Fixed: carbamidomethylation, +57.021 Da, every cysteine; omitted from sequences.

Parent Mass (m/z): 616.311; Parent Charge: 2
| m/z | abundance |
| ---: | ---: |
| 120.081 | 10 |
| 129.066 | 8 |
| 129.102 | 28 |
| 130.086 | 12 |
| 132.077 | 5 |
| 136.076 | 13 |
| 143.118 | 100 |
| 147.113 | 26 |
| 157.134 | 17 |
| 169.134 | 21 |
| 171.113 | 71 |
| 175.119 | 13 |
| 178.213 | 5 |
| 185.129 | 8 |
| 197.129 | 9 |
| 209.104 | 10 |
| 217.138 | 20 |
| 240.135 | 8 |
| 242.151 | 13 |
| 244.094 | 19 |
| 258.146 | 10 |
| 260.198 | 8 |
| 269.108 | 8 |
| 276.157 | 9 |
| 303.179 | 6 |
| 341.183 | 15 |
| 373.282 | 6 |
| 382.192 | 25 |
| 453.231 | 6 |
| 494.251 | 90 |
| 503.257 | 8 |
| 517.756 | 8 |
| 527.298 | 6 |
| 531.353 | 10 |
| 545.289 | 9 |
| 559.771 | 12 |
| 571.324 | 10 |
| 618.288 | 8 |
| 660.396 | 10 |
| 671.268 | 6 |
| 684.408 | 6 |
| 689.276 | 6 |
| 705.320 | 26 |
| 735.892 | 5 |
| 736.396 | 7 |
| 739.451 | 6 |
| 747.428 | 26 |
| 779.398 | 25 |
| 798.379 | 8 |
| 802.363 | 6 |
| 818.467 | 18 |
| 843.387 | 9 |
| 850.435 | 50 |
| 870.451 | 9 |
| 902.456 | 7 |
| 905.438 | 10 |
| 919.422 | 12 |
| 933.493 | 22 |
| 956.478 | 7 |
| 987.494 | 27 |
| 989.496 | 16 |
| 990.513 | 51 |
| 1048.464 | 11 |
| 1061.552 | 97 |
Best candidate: IMHAFENLEK
Confidence in the match: confident
Elemental formula: C55H86N14O16S
Theoretical neutral mass: 1230.6067 Da
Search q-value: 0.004
Protein: Histone-lysine N-methyltransferase SETD5 (SETD5, Q9C0A6)
Species: Homo sapiens
Precursor neutral mass: 1230.607 Da
Residues whose order the peaks leave open: F5-N7
Ions assigned: imm. F = 120.081, y1-H2O+ = 129.102, y1-NH3+ = 130.086, y1+ = 147.113, a2+ = 217.138, y2-H2O+ = 258.146, y2+ = 276.157, b3+ = 382.192, b4+ = 453.231, y8++ = 494.251, y9++ = 559.771, y6+ = 779.398, b7+ = 843.387, y7+ = 850.435, b8+ = 956.478, y8+ = 987.494

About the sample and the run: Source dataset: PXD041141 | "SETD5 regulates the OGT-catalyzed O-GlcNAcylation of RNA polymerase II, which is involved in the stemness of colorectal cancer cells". Organism of origin: Homo sapiens. Sample conditions: strain: HEK293T; material: cells, anti-FLAG immunoprecipitate (SETD5 gel band); genotype: Flag-SETD5 and OGT overexpression; treatment: Thiamet-G (OGA inhibitor); extract: anti-FLAG immunoprecipitation, in-gel tryptic digest. The proteins had been digested by trypsin. MS/MS on Orbitrap Fusion Lumos, fragmentation by HCD.